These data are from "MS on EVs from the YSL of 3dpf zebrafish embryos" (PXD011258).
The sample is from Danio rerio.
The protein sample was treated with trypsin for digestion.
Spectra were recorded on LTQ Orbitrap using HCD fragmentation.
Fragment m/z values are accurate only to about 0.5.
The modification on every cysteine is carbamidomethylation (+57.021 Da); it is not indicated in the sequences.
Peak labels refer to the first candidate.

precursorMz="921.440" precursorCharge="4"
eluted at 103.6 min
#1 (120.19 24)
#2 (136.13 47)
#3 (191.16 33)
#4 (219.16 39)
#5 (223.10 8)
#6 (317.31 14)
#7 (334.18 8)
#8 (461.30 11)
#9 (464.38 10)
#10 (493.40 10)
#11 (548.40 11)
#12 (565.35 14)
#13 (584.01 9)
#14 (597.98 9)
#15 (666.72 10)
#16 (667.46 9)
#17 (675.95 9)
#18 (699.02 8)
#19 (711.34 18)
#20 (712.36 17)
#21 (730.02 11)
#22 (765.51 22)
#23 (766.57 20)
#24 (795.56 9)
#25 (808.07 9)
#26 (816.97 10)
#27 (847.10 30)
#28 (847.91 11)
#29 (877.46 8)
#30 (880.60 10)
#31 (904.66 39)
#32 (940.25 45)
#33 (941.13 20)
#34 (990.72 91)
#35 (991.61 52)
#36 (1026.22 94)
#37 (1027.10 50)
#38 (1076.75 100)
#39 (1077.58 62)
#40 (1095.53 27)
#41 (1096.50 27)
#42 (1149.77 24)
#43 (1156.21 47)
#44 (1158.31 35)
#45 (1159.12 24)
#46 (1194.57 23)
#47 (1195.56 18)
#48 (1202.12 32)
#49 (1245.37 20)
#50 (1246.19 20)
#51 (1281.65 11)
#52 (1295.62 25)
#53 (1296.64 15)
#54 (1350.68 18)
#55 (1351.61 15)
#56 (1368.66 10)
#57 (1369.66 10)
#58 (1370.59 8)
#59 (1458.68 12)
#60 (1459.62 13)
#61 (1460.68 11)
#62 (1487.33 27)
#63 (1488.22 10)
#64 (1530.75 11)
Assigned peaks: y3 +GLK (317.31), y4 +F (464.38), y5 +T (565.35), y8 +DTV (880.60), y12 (1295.62), y13 +Y (1458.68), y13^2 (730.02), y15^2 +YA (847.10), y16^2 +D (904.66), y17^2 +A (940.25), y18^2 +T (990.72), y19^2 +A (1026.22), y20^2 +T (1076.75), y21^2 +Y (1158.31), y23^2 +SS (1245.37), b2 +FA (219.16), b4 +IE (461.30), b6 +IH (711.34), b10 (1095.53), b10^2 (548.40), b11^2 +V (597.98), b12 +S (1281.65), b13 +S (1368.66), b15^2 +YT (816.97), b27^2 (1459.62), b13-H2O (1350.68), a2 (191.16), y7 or y14^2 (765.51), b11 or b22^2 (1194.57), imm. Y (136.13), y12+i (1296.64), b13-H2O+i (1351.61), b13+i (1369.66)
Hits:
* FAIEIHPTGEVSSYTATADYAYDGKDDTVTFGLK - high
Modified residues: none | Calculated mass: 3681.7363 Da | Matched intensity: 59% | Bonds covered: 20 of 33 | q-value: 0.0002 | Source protein: Apolipoprotein Bb, tandem duplicate 1 isoform X1 (apobb.1, A0A8M2B7H0) | Protein positions: 969-1002 | Stretches of unproven order: F1-A2, I3-E4, I5-H6, P7-E10, Y20-A21, D23-D26, T28-V29, G32-K34